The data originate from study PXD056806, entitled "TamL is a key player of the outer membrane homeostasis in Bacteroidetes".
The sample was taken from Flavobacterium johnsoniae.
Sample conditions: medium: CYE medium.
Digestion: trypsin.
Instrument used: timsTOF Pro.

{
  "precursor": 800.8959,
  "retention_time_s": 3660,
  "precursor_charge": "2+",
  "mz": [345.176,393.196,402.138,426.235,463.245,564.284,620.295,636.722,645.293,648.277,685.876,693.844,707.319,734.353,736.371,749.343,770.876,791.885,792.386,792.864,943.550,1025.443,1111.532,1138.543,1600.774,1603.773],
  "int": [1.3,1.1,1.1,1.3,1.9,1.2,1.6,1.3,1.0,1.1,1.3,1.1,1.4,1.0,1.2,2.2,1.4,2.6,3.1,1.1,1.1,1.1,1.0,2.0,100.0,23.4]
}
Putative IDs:
1. RSFWGDEFITNTK (good)
Formula: C73H105N19O22
Intensity explained: 73%
Cleavages seen: 4 of 12
Species: Flavobacterium johnsoniae
Neutral mass: 1599.777 Da
Residues whose order the peaks leave open: R1-D6, E7-F8, N11-K13
Ion assignments: {"345.176": "y3-17", "463.245": "y4", "620.295": "b10(2+)", "749.343": "b6", "791.885": "precursor-18(2+)", "792.386": "precursor-17(2+)", "1025.443": "b8", "1138.543": "b9", "1600.774": "precursor"}